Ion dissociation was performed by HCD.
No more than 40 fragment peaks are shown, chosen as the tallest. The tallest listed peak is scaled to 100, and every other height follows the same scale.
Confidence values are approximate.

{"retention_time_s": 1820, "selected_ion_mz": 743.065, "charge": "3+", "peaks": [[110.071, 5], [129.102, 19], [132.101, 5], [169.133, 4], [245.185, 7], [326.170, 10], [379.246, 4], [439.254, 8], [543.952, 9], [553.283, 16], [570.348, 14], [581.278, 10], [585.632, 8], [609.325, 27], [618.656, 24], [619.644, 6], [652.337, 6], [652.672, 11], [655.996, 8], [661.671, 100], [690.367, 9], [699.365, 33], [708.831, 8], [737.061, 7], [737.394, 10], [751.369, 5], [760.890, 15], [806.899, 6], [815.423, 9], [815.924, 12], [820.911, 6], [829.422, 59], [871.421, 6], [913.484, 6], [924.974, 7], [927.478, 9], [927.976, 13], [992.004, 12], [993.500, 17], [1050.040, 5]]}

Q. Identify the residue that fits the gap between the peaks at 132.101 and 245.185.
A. That is a gap of 113.084, so it matches leucine or isoleucine (L/I) (residue mass 113.084).

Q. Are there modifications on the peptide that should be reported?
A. Nope.

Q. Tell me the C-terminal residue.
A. L/I, that is, leucine or isoleucine.

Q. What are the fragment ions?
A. 132.10 (y1 +L), 245.19 (y2 +L), 570.35 (y5 +PVE), 924.97 (y16++), 993.50 (y17++ +H), 1050.04 (y18++ +I), 379.25 (b3 +KIH), 751.37 (b6 +ENE), 760.89 (b13++), 829.42 (b14++ +H), 927.48 (b16++ +PV), 992.00 (b17++ +E), 820.91 (b14-NH3++), 737.06 (precursor-H2O+++), 737.39 (precursor-NH3+++), 326.17 (PVE internal), 439.25 (PVEL internal), 110.07 (immonium H), 927.98 (b16++ M+1)

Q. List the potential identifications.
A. KIHENEKRLEAGDHPVELL
Certainty: 0.99

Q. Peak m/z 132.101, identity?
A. The signal at m/z 132.101 is annotated y1: the last residue (L), charge 1+.

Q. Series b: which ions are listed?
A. b3, b6, b13, b14, b16 and b17.

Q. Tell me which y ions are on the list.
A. y1, y2, y5, y16, y17 and y18.